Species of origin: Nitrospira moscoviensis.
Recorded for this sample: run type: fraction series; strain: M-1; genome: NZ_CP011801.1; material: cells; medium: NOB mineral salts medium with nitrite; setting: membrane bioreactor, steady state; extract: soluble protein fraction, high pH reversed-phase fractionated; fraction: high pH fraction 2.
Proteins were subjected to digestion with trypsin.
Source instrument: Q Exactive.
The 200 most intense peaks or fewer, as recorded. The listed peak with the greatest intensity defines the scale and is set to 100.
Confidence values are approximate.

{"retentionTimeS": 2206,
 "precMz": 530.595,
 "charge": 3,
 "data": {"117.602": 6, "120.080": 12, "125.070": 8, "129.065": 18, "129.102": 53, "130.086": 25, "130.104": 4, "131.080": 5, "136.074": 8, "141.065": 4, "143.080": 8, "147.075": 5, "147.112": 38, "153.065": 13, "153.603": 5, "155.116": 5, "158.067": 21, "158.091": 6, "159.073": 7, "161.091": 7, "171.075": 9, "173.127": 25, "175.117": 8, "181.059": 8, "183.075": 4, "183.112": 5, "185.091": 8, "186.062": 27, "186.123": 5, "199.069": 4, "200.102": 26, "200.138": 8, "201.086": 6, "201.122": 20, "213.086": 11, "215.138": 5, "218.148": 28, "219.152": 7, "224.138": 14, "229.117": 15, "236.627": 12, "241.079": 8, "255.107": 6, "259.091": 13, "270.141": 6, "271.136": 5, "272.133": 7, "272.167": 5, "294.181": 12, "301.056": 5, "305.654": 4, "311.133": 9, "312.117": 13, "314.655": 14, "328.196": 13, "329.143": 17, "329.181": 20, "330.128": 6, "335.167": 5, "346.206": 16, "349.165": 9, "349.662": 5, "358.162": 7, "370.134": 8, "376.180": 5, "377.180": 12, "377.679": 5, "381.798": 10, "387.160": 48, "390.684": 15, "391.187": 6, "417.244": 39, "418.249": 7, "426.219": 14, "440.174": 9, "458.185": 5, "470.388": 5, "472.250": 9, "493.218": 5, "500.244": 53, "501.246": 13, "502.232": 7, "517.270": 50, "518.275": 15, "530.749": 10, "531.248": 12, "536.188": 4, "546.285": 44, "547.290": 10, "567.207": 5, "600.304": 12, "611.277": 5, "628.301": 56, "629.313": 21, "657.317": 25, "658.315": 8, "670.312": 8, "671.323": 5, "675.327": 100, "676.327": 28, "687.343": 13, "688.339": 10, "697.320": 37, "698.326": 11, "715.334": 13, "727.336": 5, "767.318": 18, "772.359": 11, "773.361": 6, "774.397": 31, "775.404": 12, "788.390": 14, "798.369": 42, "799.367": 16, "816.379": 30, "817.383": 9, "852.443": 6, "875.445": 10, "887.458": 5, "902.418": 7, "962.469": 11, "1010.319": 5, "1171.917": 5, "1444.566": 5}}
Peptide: DRDLQSTVEEAQAK
Chance of being right: 99%
Runners-up: none close
Formula: C64H108N20O27; Monoisotopic mass: 1588.7693 Da; Backbone bonds with an ion: 12 of 13; Organism: Nitrospira moscoviensis; Residues whose order the peaks leave open: D1-R2
Labelled peaks: y1 +K (147.112), y2 +A (218.148), y3 +Q (346.206), y4 +A (417.244), y5 +E (546.285), y6 +E (675.327), y7 +V (774.397), y8 +T (875.445), y9 +S (962.469), b2 +DR (272.133), b3 +D (387.160), b4 +L (500.244), b5 +Q (628.301), b5^2+ (314.655), b6 +S (715.334), b7 +T (816.379), y1-18 (129.102), y1-17 (130.086), y2-18 (200.138), y2-17 (201.122), y3-18 (328.196), y3-17 (329.181), y6-18 (657.317), b2-17 (255.107), b3-17 (370.134), b5-17 (611.277), b6-18 (697.320), b6-18^2+ (349.165), b7-18 (798.369), a4 (472.250), a5 (600.304), a6 (687.343), a7 (788.390), int. EA-18 (183.075), int. AQ (200.102), int. EA (201.086), int. DL (229.117), int. EE-18 (241.079), int. EE (259.091), int. EAQ-18 (311.133), int. EEA-18 (312.117), int. EAQ (329.143), int. EEA (330.128), int. EEAQ (458.185), y1-18 13C (130.104), y2 13C (219.152), y4 13C (418.249), b4 13C (501.246), y5 13C (547.290), y6-18 13C (658.315), y6 13C (676.327), b6-18 13C (698.326), y7 13C (775.404), b7-18 13C (799.367), b7 13C (817.383)